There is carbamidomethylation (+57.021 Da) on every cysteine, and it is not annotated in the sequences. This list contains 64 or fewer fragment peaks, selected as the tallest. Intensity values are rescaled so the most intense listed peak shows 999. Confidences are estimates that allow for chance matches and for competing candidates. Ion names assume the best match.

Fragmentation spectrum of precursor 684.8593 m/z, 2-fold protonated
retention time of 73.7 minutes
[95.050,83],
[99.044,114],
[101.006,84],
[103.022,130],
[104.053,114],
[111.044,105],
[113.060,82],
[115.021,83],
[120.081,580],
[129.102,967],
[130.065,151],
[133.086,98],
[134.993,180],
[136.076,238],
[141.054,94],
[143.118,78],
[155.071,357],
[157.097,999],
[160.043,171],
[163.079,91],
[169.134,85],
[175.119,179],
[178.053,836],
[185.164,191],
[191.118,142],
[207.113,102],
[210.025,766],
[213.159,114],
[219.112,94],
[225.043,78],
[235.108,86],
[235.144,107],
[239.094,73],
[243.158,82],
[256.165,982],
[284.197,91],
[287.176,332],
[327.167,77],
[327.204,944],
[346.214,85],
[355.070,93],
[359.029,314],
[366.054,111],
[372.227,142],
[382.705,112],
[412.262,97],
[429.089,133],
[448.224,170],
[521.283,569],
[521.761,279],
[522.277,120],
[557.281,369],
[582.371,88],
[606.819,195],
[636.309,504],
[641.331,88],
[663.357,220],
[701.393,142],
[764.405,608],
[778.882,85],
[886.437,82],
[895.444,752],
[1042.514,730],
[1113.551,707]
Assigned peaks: 104.053 immonium M, 120.081 immonium F, 129.102 a1, 157.097 b1, 175.119 y1, 191.118 int. AF-CO, 219.112 int. AF, 256.165 b2, 327.204 b3, 382.705 y6(2+), 448.224 y7(2+), 521.283 y4, 521.761 y8(2+), 557.281 y9(2+), 606.819 y10(2+), 636.309 y5, 764.405 y6, 895.444 y7, 1042.514 y8, 1113.551 y9
Putative peptide: (carb)-LVAFMKDFQAR
Probability correct: 85%
Other contenders: none
Modified residues: carbamylation on the N-terminus | Molecular formula: C62H97N17O16S | Calculated mass: 1367.7020 Da | Mass error: +1.5 ppm | Intensity explained: 59% | Bond coverage: 8 of 10 | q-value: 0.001 | Order taken from the database: F8-A10

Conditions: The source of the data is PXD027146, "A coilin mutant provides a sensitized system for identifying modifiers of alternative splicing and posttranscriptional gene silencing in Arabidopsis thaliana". Sample from Arabidopsis thaliana. Conditions of this sample: strain: Col-0; material: seedlings; time: 2 weeks old. Proteolysis: trypsin. MS/MS on Q Exactive, fragmentation by HCD.